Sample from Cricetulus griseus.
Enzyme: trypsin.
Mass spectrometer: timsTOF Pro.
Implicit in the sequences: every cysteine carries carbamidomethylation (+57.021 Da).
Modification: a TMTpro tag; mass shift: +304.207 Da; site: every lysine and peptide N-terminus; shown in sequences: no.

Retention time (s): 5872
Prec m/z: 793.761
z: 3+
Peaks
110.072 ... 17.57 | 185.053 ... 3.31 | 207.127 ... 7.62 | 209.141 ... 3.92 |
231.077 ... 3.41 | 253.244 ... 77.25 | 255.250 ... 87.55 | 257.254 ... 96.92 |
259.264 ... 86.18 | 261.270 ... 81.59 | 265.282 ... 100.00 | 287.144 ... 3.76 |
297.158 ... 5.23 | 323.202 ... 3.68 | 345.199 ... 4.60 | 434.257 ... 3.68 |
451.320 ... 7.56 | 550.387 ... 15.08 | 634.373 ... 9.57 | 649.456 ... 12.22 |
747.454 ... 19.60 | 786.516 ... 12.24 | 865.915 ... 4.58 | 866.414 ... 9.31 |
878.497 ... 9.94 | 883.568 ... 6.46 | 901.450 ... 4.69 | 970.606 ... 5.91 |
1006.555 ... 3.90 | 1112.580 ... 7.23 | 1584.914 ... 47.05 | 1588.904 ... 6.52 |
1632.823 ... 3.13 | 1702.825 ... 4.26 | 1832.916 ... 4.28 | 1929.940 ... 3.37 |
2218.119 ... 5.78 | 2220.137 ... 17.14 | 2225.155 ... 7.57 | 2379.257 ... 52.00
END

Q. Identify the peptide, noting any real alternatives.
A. {"EISIMQQCDSPHVVK": "very high"}

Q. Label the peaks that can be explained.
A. {"110.072": "H immonium", "434.257": "b1", "451.320": "y1", "550.387": "y2", "634.373": "b3", "649.456": "y3", "747.454": "b4", "786.516": "y4", "865.915": "b12++", "866.414": "b12++ isotope", "878.497": "b5", "883.568": "y5", "970.606": "y6", "1006.555": "b6", "1632.823": "y11", "1832.916": "y13", "2379.257": "precursor"}